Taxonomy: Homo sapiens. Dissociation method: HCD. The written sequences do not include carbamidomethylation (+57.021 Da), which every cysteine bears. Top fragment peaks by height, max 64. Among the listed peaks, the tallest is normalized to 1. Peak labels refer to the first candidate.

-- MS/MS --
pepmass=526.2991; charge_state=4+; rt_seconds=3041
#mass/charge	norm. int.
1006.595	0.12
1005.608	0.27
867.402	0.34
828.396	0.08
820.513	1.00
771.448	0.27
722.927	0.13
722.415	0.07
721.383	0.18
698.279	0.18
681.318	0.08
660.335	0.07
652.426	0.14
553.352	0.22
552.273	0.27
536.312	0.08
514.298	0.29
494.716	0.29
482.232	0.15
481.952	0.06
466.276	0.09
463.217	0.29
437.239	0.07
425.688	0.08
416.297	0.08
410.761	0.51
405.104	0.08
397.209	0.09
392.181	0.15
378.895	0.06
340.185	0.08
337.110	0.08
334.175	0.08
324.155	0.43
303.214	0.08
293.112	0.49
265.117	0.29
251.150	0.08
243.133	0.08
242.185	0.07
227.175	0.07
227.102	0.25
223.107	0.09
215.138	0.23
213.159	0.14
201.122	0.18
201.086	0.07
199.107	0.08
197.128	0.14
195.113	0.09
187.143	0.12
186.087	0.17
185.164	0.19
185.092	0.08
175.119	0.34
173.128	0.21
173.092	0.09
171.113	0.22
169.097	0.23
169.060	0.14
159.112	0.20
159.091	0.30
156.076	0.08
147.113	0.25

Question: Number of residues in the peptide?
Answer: Its length is 19 residues.

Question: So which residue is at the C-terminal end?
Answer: R = arginine.

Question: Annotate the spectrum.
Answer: 175.119 (y1 +R), 303.214 (y2 +K), 416.297 (y3 +L), 553.352 (y4 +H), 652.426 (y5 +V), 820.513 (y7 +PA), 410.761 (y7^2), 481.952 (y13^3), 514.298 (y14^3 +P), 171.113 (b2 +AV), 334.175 (b3 +Y), 463.217 (b4 +E), 466.276 (y8-NH3^2), 324.155 (internal PPE), 340.185 (internal PEL), 392.181 (internal VYE), 437.239 (internal PPEL)

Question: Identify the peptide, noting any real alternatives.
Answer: AVYEVPPELVGQPAVHLKR
Chance of being right: 99%
Also possible: -

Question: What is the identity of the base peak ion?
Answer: The peak at m/z 820.513 is assigned to y7, which represents the last 7 residues (PAVHLKR), charge 1+.

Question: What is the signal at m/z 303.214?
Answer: Identity of m/z 303.214: y2 - the last 2 residues (KR), charge 1+.

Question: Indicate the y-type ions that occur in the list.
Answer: y1, y2, y3, y4, y5, y7, y13 and y14.

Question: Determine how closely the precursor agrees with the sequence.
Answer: Against the calculated m/z of 526.2994, the error is -0.5 ppm.